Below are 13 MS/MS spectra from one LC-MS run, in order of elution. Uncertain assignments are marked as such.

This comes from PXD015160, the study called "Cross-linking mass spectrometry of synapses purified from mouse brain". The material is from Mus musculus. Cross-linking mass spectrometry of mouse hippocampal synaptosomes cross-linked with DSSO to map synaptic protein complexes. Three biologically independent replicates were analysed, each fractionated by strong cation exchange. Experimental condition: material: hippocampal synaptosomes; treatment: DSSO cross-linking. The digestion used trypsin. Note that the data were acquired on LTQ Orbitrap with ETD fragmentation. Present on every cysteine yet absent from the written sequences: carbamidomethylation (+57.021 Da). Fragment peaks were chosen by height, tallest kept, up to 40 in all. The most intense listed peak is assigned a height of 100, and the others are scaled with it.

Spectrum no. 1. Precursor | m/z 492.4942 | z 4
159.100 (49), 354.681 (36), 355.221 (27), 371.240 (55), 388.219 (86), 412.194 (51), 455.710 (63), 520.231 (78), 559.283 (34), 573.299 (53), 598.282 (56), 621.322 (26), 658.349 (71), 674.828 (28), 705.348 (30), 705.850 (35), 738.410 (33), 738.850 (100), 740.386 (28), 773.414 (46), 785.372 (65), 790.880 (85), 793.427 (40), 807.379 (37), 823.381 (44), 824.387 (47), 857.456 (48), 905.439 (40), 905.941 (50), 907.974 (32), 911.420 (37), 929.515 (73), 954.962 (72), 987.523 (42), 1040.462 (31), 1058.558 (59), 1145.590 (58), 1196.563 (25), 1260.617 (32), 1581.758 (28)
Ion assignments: 371.240 (y(3) +VPR), 159.100 (z(1) +R), 355.221 (z(3) +VP), 621.322 (z(5) +EH), 354.681 (z(6)++ +S), 823.381 (z(7) +D), 412.194 (z(7)++), 455.710 (z(8)++ +S), 520.231 (z(9)++ +E), 598.282 (z(10)++ +R), 705.348 (z(12)++ +TL), 790.880 (z(14)++ +NG), 388.219 (c(3) +EIQ), 559.283 (c(5) +NG), 773.414 (c(7) +TL), 929.515 (c(8) +R), 1058.558 (c(9) +E), 1145.590 (c(10) +S), 573.299 (c(10)++), 1260.617 (c(11) +D), 738.850 (c(13)++ +SE), 807.379 (c(14)++ +H), 905.439 (c(16)++ +VP), 824.387 (z(7)+H), 911.420 (z(8)+H), 1040.462 (z(9)+H), 1196.563 (z(10)+H), 1581.758 (z(14)+H), 705.850 (z(12)++ 13C), 905.941 (c(16)++ 13C)
First choice: EIQNGTLRESDSEHVPR - confident
Elemental formula: C80H131N27O31; Monoisotopic mass: 1965.9504 Da; Explained intensity: 76%; Protein: Kinectin (Ktn1, Q61595); Order taken from the database: E1-Q3, N4-G5, T6-L7, V15-P16

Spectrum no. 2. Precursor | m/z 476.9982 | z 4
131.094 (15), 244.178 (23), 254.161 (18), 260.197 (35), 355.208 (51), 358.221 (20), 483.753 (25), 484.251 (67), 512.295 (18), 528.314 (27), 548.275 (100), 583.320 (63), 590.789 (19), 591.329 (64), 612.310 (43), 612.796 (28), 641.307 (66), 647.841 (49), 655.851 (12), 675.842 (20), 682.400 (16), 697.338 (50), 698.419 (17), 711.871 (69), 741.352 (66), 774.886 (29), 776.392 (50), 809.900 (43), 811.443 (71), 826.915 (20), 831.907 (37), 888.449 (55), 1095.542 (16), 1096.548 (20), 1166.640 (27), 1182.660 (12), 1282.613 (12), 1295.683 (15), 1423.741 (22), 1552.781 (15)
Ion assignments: 260.197 (y(2) +IK), 528.314 (y(5) +GPN), 698.419 (y(7) +GL), 131.094 (z(1) +K), 244.178 (z(2) +I), 358.221 (z(3) +N), 512.295 (z(5) +GP), 682.400 (z(7) +GL), 811.443 (z(8) +E), 583.320 (z(11)++ +KPE), 647.841 (z(12)++ +E), 711.871 (z(13)++ +Q), 776.392 (z(14)++ +E), 826.915 (z(15)++ +T), 254.161 (c(2) +HV), 355.208 (c(3) +T), 484.251 (c(4) +E), 612.310 (c(5) +Q), 741.352 (c(6) +E), 483.753 (c(8)++ +KP), 1095.542 (c(9) +E), 548.275 (c(9)++), 612.796 (c(10)++ +E), 641.307 (c(11)++ +G), 774.886 (c(14)++ +LGP), 831.907 (c(15)++ +N), 888.449 (c(16)++ +I), 1166.640 (z(11)+H), 1295.683 (z(12)+H), 1423.741 (z(13)+H), 1552.781 (z(14)+H), 1096.548 (c(9) 13C)
First choice: HVTEQEKPEEGLGPNIK - confident
Elemental formula: C82H133N23O29; Monoisotopic mass: 1903.9640 Da; Explained intensity: 84%; Protein: Dolichyl-diphosphooligosaccharide--protein glycosyltransferase subunit STT3B (Stt3b, Q3TDQ1); Order taken from the database: H1-V2, K7-P8, G13-P14

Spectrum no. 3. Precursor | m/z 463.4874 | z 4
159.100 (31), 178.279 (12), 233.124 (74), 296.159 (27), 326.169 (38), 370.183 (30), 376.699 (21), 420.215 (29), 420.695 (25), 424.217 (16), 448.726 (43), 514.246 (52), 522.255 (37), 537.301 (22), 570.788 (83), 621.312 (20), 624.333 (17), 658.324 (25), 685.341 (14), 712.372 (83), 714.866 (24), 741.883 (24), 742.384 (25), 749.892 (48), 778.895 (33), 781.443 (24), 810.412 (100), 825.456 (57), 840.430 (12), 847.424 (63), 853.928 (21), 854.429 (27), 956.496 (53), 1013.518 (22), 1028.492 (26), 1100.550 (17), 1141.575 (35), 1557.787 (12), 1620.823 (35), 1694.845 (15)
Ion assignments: 159.100 (z(1) +R), 296.159 (z(2) +H), 424.217 (z(3) +Q), 537.301 (z(4) +L), 624.333 (z(5) +S), 376.699 (z(6)++ +Q), 420.215 (z(7)++ +S), 448.726 (z(8)++ +G), 514.246 (z(9)++ +M), 570.788 (z(10)++ +L), 621.312 (z(11)++ +T), 685.341 (z(12)++ +Q), 741.883 (z(13)++ +I), 810.412 (z(14)++ +H), 853.928 (z(15)++ +S), 233.124 (c(3) +AGS), 370.183 (c(4) +H), 712.372 (c(7) +IQT), 825.456 (c(8) +L), 956.496 (c(9) +M), 1013.518 (c(10) +G), 1100.550 (c(11) +S), 658.324 (c(13)++ +QS), 714.866 (c(14)++ +L), 778.895 (c(15)++ +Q), 847.424 (c(16)++ +H), 840.430 (z(7)+H), 1028.492 (z(9)+H), 1141.575 (z(10)+H), 1620.823 (z(14)+H), 742.384 (z(13)++ 13C), 854.429 (z(15)++ 13C)
First choice: AGSHIQTLMGSQSLQHR - confident
Elemental formula: C76H127N27O25S; Monoisotopic mass: 1849.9217 Da; Explained intensity: 85%; Protein: Leucine-rich repeat-containing protein 7 (Lrrc7, Q80TE7); Order taken from the database: A1-G2

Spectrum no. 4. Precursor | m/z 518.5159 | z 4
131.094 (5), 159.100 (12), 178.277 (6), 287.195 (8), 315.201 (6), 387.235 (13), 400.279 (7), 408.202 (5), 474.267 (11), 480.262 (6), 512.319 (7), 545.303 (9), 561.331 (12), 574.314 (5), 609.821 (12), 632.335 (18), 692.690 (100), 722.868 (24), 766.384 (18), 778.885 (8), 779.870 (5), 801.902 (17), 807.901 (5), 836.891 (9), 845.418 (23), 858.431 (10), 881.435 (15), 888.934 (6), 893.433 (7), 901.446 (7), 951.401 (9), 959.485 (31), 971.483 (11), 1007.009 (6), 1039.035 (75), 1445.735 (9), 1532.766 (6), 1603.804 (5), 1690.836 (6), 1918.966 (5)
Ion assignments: 131.094 (z(1) +K), 287.195 (z(2) +R), 400.279 (z(3) +L), 561.331 (z(10)++), 408.202 (c(3) +RM(+15.99)S), 951.401 (c(8)), 779.870 (c(14)++), 836.891 (c(15)++ +N), 893.433 (c(16)++ +L), 971.483 (c(17)++ +R)
First choice: RM(+15.99)SDPPM(+15.99)SNVPTVPNLRK - fairly confident
Elemental formula: C86H147N27O28S2; Monoisotopic mass: 2070.0350 Da; Explained intensity: 14%; Protein: SH3 domain-binding protein 2 (Sh3bp2, Q06649); Order taken from the database: R1-S3, D4-S8, N9-P14

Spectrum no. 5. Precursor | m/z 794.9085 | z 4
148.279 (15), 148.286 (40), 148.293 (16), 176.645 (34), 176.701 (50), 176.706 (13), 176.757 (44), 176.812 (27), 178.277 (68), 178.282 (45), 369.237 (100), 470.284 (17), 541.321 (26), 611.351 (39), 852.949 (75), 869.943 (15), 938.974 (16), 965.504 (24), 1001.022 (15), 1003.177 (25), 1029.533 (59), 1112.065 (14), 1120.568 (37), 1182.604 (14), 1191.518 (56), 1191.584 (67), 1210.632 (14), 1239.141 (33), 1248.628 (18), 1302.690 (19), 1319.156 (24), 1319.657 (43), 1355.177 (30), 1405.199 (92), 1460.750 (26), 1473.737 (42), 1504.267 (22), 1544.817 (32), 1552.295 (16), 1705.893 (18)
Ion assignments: 369.237 (z(3) +LPR), 470.284 (z(4) +T), 541.321 (z(5) +A), 1120.568 (z(11)), 1248.628 (z(13) +AG), 1319.657 (z(14) +A), 1473.737 (z(16) +GP), 869.943 (z(19)++ +APP), 1552.295 (z(32)++), 1302.690 (c(13)), 852.949 (c(17)++), 965.504 (c(20)++ +GPA), 1001.022 (c(21)++ +A), 1029.533 (c(22)++ +G), 1210.632 (c(26)++), 1239.141 (c(27)++ +G), 1319.156 (c(28)++ +C), 1405.199 (c(30)++ +AT)
First choice: GPSSSATLPRPPHHAPPGPAAGAPPPGCATLPR - fairly confident
Elemental formula: C139H218N44O40S; Monoisotopic mass: 3175.6098 Da; Explained intensity: 48%; Protein: Proline-rich transmembrane protein 1 (Prrt1, O35449); Order taken from the database: P2-H13, A15-P17, G18-P19, A23-P26, L31-R33

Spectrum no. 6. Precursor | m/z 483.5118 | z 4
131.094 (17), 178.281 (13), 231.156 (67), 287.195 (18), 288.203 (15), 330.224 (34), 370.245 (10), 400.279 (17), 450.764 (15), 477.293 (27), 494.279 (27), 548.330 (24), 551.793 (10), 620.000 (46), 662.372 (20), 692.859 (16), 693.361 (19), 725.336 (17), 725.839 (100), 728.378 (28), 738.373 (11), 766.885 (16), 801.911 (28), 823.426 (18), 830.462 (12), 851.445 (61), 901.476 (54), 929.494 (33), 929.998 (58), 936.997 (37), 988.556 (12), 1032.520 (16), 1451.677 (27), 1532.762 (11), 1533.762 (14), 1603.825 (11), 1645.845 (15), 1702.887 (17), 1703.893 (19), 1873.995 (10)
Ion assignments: 1873.995 (y(17)), 131.094 (z(1) +K), 287.195 (z(2) +R), 400.279 (z(3) +L), 450.764 (z(8)++), 494.279 (z(9)++ +S), 551.793 (z(10)++ +D), 692.859 (z(13)++ +NAP), 728.378 (z(14)++ +A), 801.911 (z(15)++ +F), 851.445 (z(16)++ +V), 929.494 (z(17)++ +R), 620.000 (z(17)+++), 231.156 (c(2) +GR), 330.224 (c(3) +V), 477.293 (c(4) +F), 548.330 (c(5) +A), 662.372 (c(6) +N), 830.462 (c(8) +AP), 1032.520 (c(10) +DS), 738.373 (c(14)++), 1532.762 (c(15) +G), 766.885 (c(15)++), 1645.845 (c(16) +L), 823.426 (c(16)++), 901.476 (c(17)++ +R), 288.203 (z(2)+H), 988.556 (z(9)+H), 1603.825 (z(15)+H), 1702.887 (z(16)+H), 693.361 (z(13)++ 13C), 929.998 (z(17)++ 13C), 1533.762 (c(15) 13C), 1703.893 (z(16)+H 13C)
First choice: GRVFANAPDSACVIGLRK - confident
Elemental formula: C83H139N27O24S; Monoisotopic mass: 1930.0207 Da; Explained intensity: 80%; Protein: ATP-dependent 6-phosphofructokinase, liver type (Pfkl, P12382); Order taken from the database: A7-P8, A11-I14

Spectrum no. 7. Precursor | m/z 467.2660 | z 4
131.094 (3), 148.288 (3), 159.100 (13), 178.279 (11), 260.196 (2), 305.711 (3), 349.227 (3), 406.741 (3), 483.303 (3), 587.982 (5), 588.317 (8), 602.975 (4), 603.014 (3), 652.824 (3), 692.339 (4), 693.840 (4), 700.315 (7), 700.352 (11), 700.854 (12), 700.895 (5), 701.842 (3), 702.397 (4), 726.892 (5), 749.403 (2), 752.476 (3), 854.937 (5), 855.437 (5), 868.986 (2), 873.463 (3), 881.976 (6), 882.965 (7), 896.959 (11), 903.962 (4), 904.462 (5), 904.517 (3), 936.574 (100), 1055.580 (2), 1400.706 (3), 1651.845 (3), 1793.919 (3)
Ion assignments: 260.196 (y(2) +LK), 131.094 (z(1) +K), 305.711 (z(5)++), 349.227 (z(6)++ +S), 406.741 (z(7)++ +D), 726.892 (z(13)++), 1055.580 (c(9)), 868.986 (c(15)++)
First choice: IRQLPIDSDDSRPLLK - fairly confident
Elemental formula: C81H140N24O26; Monoisotopic mass: 1865.0371 Da; Explained intensity: 8%; Protein: Glutamate receptor ionotropic, kainate 3 (Grik3, B1AS29); Order taken from the database: I1-Q3, L4-D9, R12-L15

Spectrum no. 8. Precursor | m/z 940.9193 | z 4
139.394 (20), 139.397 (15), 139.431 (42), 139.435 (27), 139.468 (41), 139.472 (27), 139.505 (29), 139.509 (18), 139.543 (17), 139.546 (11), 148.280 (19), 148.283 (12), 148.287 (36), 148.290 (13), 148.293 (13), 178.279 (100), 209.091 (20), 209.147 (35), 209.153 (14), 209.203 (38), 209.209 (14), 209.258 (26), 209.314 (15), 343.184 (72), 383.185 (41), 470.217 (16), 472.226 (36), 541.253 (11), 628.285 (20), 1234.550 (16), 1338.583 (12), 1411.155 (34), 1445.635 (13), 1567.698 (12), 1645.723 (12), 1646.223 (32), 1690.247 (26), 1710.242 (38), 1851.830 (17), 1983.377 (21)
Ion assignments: 343.184 (z(3) +SPR), 472.226 (z(4) +E), 1338.583 (z(24)++), 1445.635 (z(26)++ +DV), 1567.698 (z(28)++ +FP), 1690.247 (z(31)++ +SAS), 383.185 (c(3) +MPH), 470.217 (c(4) +S), 541.253 (c(5) +A), 628.285 (c(6) +S), 1645.723 (c(30)++), 1710.242 (c(31)++ +E), 1646.223 (c(30)++ 13C)
First choice: MPHSASFPDVDTTSNYHAQDYGSALSLQDHESPR - tentative

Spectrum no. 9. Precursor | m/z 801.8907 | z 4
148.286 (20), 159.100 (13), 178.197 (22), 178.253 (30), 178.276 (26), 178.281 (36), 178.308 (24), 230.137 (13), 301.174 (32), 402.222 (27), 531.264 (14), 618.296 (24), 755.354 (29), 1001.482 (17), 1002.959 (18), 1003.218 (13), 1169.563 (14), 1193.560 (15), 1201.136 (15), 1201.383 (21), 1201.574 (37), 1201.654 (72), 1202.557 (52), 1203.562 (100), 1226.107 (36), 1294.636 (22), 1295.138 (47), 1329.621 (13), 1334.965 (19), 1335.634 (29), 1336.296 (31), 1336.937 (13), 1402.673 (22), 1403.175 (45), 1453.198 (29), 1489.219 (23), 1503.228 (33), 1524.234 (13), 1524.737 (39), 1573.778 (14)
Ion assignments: 159.100 (z(1) +R), 230.137 (z(2) +A), 301.174 (z(3) +A), 402.222 (z(4) +T), 531.264 (z(5) +E), 618.296 (z(6) +S), 755.354 (z(7) +H), 1203.562 (z(24)++), 1169.563 (c(24)++), 1226.107 (c(25)++ +L), 1294.636 (c(26)++ +H), 1402.673 (c(28)++ +SE), 1453.198 (c(29)++ +T), 1524.234 (c(31)++ +AA), 1295.138 (c(26)++ 13C), 1403.175 (c(28)++ 13C), 1524.737 (c(31)++ 13C)
First choice: SPSPISTLSHLAGSAGRTDDDAPSLHSETAAR - fairly confident
Elemental formula: C132H214N42O51; Monoisotopic mass: 3203.5443 Da; Explained intensity: 47%; Protein: Metabotropic glutamate receptor 5 (Grm5, Q3UVX5); Order taken from the database: S1-L8, S9-S24

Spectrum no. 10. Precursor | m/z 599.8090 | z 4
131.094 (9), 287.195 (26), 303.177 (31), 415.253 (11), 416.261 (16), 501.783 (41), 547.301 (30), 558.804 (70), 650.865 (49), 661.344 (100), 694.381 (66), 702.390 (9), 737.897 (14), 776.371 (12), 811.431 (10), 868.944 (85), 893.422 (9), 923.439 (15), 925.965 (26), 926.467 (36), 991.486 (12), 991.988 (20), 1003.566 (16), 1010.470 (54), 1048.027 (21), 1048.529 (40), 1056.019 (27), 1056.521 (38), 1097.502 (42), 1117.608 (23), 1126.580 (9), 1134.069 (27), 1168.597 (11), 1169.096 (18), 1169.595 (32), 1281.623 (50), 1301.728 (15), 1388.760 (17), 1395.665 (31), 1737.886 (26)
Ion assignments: 131.094 (z(1) +K), 287.195 (z(2) +R), 415.253 (z(3) +Q), 501.783 (z(8)++), 558.804 (z(9)++ +N), 650.865 (z(11)++ +AL), 694.381 (z(12)++ +S), 737.897 (z(13)++ +S), 811.431 (z(14)++ +F), 868.944 (z(15)++ +D), 925.965 (z(16)++ +N), 991.486 (z(17)++ +M), 1048.027 (z(18)++ +L), 303.177 (c(2) +ER), 416.261 (c(3) +L), 547.301 (c(4) +M), 661.344 (c(5) +N), 776.371 (c(6) +D), 923.439 (c(7) +F), 1010.470 (c(8) +S), 1097.502 (c(9) +S), 1281.623 (c(11) +AL), 1395.665 (c(12) +N), 991.988 (c(17)++), 1056.019 (c(18)++ +Q), 1134.069 (c(19)++ +R), 1003.566 (z(8)+H), 1117.608 (z(9)+H), 1301.728 (z(11)+H), 1388.760 (z(12)+H), 1737.886 (z(15)+H), 926.467 (z(16)++ 13C), 1048.529 (z(18)++ 13C), 1056.521 (c(18)++ 13C)
First choice: ERLMNDFSSALNNFQVVQRK - confident
Elemental formula: C103H166N32O32S; Monoisotopic mass: 2395.2067 Da; Explained intensity: 93%; Protein: Syntaxin-12 (Stx12, Q9ER00); Order taken from the database: E1-R2, A10-L11, N13-V17

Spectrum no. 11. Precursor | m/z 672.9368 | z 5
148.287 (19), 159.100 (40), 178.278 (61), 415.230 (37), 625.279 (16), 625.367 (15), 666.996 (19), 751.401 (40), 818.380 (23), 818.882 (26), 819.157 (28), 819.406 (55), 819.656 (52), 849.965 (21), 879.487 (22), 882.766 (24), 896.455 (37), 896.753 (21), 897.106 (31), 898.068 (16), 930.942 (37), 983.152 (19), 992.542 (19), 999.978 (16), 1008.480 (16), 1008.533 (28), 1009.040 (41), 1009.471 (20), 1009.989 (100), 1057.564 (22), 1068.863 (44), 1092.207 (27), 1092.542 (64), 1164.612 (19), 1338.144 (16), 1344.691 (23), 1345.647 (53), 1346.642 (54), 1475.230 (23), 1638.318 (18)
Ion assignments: 159.100 (z(1) +R), 625.279 (z(12)++), 930.942 (z(17)++), 983.152 (z(27)+++), 415.230 (c(4)), 625.367 (c(6) +LP), 751.401 (c(14)++), 992.542 (c(18)++), 1164.612 (c(22)++)
First choice: AQPTLPSAHLLAM(+15.99)HIQQLETGGFTM(+15.99)TNGAHR - tentative

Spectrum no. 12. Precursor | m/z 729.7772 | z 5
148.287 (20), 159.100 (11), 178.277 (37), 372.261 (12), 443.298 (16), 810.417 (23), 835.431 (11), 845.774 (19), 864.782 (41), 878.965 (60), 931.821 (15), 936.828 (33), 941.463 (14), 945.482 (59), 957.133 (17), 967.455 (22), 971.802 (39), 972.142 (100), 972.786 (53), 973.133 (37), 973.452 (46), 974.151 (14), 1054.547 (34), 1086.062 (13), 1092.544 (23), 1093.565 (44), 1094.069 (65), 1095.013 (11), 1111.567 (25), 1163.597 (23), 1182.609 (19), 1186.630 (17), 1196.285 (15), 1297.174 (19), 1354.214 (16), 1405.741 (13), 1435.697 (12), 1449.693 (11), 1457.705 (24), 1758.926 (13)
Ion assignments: 159.100 (z(1) +R), 878.965 (z(14)++), 845.774 (z(22)+++), 864.782 (z(23)+++ +G), 372.261 (c(3) +ILQ), 443.298 (c(4) +A), 941.463 (c(9)), 1054.547 (c(10) +L), 1111.567 (c(11) +G), 1182.609 (c(12) +A), 945.482 (c(19)++)
First choice: ILQACGGHSLGAYSISSGIQPIREDVAQYIERR - fairly confident
Elemental formula: C157H254N48O50S; Monoisotopic mass: 3643.8529 Da; Explained intensity: 28%; Protein: Alanine aminotransferase 1 (Gpt, Q8QZR5); Order taken from the database: I1-Q3, C5-S9, Y13-I19, Q20-R32

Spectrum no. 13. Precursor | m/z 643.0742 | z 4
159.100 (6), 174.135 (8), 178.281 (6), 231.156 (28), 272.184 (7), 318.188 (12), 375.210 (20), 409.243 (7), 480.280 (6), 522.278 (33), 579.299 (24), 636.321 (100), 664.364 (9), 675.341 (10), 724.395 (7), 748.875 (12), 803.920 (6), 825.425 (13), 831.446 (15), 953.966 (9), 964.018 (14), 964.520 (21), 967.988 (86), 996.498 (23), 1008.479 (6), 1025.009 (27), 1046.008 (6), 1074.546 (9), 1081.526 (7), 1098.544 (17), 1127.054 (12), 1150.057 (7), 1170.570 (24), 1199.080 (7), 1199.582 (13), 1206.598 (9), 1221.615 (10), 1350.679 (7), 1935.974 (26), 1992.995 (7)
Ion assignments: 159.100 (z(1) +R), 272.184 (z(2) +I), 409.243 (z(3) +H), 480.280 (z(4) +A), 664.364 (z(6) +SP), 1008.479 (z(9) +SCP), 675.341 (z(12)++ +LLD), 748.875 (z(13)++ +F), 967.988 (z(17)++), 996.498 (z(18)++ +G), 1025.009 (z(19)++ +G), 1098.544 (z(20)++ +F), 1127.054 (z(21)++ +G), 1170.570 (z(22)++ +S), 1199.080 (z(23)++ +G), 174.135 (c(1) +R), 231.156 (c(2) +G), 318.188 (c(3) +S), 375.210 (c(4) +G), 522.278 (c(5) +F), 579.299 (c(6) +G), 636.321 (c(7) +G), 1074.546 (c(11)), 1221.615 (c(12) +F), 724.395 (c(14)++ +LL), 825.425 (c(16)++ +DS), 953.966 (c(18)++ +CP), 1046.008 (c(20)++ +SP), 1081.526 (c(21)++ +A), 1150.057 (c(22)++ +H), 1206.598 (c(23)++ +I), 1350.679 (z(12)+H), 1935.974 (z(17)+H), 1992.995 (z(18)+H), 1199.582 (z(23)++ 13C)
First choice: RGSGFGGFPPPFLLDSCPSPAHIR - confident
Elemental formula: C117H173N33O31S; Monoisotopic mass: 2568.2696 Da; Explained intensity: 91%; Protein: Semaphorin-4F (Sema4f, Q9Z123); Order taken from the database: F8-P11, C17-P18, S19-P20